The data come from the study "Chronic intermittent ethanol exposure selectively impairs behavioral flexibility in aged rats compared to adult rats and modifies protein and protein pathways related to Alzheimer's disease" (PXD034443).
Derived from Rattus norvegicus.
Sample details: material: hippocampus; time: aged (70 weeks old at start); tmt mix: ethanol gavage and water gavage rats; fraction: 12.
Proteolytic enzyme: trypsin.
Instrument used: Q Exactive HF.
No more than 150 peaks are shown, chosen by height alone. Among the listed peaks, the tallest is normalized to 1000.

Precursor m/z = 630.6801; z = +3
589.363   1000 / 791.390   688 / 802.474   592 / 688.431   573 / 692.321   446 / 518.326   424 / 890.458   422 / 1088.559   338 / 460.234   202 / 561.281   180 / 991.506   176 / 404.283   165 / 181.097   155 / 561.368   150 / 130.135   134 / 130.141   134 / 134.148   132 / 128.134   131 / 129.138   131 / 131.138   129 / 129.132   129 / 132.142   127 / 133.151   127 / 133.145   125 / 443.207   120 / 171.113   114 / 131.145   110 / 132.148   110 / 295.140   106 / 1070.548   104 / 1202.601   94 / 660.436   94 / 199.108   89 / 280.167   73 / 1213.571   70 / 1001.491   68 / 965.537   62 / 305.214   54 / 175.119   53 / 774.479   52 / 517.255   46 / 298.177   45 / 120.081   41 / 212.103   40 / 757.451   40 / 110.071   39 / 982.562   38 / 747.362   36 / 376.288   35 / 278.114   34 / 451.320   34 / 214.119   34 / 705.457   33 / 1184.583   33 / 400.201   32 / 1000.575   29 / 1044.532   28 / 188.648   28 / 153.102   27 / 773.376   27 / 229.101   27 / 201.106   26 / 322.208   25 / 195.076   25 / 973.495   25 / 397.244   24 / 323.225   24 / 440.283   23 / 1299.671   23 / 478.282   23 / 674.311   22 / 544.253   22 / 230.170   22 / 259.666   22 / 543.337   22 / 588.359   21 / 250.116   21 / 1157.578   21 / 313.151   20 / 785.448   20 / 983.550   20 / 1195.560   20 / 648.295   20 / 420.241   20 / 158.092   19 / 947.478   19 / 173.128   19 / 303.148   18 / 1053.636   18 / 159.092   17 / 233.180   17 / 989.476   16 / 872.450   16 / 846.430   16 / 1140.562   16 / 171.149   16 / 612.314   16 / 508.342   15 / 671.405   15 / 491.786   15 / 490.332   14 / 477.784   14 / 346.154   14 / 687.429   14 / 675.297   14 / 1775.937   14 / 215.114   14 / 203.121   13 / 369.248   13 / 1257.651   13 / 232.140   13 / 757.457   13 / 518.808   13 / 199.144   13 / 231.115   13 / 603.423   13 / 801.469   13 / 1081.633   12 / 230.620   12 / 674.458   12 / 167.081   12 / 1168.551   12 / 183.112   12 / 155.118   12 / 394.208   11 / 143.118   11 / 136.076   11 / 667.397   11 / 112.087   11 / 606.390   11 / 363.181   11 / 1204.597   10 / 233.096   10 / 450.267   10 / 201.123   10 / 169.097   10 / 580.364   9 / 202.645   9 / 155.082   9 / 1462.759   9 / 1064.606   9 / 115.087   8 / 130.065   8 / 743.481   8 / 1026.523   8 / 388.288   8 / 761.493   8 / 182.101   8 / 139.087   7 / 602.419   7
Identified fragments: y1+ (175.119), y2+ (232.140), y3+ (363.181), y4+ (460.234), y4++ (230.620), y5+ (561.281), y6+ (692.321), y7+ (791.390), y8+ (890.458), y9+ (991.506), y10+ (1088.559), y11+ (1202.601), b1+ (404.283), b2+ (518.326), b3+ (589.363), b4+ (688.431), b5+ (802.474), b7+ (1000.575), y1-NH3+ (158.092), y2-NH3+ (215.114), y3-NH3+ (346.154), y4-NH3+ (443.207), y5-NH3+ (544.253), y6-H2O+ (674.311), y6-NH3+ (675.297), y7-H2O+ (773.376), y8-H2O+ (872.450), y9-H2O+ (973.495), y10-H2O+ (1070.548), y11-H2O+ (1184.583), b4-NH3+ (671.405), b5-NH3+ (785.448), b7-H2O+ (982.562), b7-NH3+ (983.550), b8-H2O+ (1081.633), a1+ (376.288), a2+ (490.332), a3+ (561.368), a4+ (660.436), a5+ (774.479), internal AV-CO (143.118), internal AV (171.113), internal VV-CO (171.149), internal TV-CO (173.128), internal PT-H2O (181.097), internal TV-H2O (183.112), internal PT (199.108), internal VV (199.144), internal PM-CO (201.106), internal TV (201.123), internal VM-CO (203.121), internal NP (212.103), internal VN (214.119), internal PM (229.101), internal VM (231.115), internal MT (233.096), internal PTV-H2O (280.167), internal NPT-H2O (295.140), internal PTV (298.177), internal NPT (313.151), internal PTVV (397.244), imm R-NH3 (112.087), cleaved tag (305.214), reporter ion (128.134), reporter ion (129.132), reporter ion (129.138), reporter ion (130.135), reporter ion (130.141), reporter ion (131.138), reporter ion (131.145), reporter ion (132.142), reporter ion (132.148), reporter ion (133.145), reporter ion (133.151), reporter ion (134.148), internal PT-H2O isotope (182.101)
First choice: (+304.21)-VNAVNPTVVMTPMGR
Assignment confidence: confident, 99%
PTMs: a TMTpro tag on the N-terminus | Formula: C75[13C]7H141N21[15N]2O23S2 | Calculated mass: 1889.0188 Da | Precursor error: -0.2 ppm | Share of listed intensity explained: 85% | Organism: Rattus norvegicus | Precursor neutral mass: 1889.018 Da